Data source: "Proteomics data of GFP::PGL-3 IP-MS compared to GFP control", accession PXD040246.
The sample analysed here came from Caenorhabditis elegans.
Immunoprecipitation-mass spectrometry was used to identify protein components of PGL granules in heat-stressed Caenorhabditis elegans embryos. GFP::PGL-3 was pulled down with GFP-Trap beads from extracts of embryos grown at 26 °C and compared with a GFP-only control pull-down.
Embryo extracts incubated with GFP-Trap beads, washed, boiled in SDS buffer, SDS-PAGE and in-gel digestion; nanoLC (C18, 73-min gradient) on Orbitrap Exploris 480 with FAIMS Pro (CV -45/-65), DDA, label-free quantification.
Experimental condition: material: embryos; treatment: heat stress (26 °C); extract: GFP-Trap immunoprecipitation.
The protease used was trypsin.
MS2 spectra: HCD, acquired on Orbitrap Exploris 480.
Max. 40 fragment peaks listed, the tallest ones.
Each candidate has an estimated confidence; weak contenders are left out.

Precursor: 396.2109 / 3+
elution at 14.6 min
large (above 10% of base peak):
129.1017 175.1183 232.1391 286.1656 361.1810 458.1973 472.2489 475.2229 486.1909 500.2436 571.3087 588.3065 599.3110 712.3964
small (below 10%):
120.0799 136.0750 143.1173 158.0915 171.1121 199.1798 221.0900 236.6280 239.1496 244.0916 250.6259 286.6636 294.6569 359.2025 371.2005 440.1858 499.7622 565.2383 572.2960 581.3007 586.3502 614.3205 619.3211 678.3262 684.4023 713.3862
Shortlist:
#1 VRDEVLNEGR (0.99)
PTMs: none
Formula: C48H83N17O18
Explained intensity: 77%
Cleavages seen: 7 of 9
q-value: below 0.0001
Source protein: Perilipin-1 homolog (plin-1, A8WHP8)
Position in protein: 359-368
Protein's organism: Caenorhabditis elegans
Neutral mass: 1185.611 Da
Annotation: 120.0799 -> b2-17^2+; 158.0915 -> y1-17; 175.1183 -> y1; 232.1391 -> y2; 239.1496 -> b2-17; 244.0916 -> internal-NE; 250.6259 -> b4^2+; 294.6569 -> y5^2+; 361.1810 -> y3; 371.2005 -> b3; 458.1973 -> y4-17; 472.2489 -> a4; 475.2229 -> y4; 500.2436 -> b4; 581.3007 -> b5-18; 588.3065 -> y5; 599.3110 -> b5; 684.4023 -> a6; 712.3964 -> b6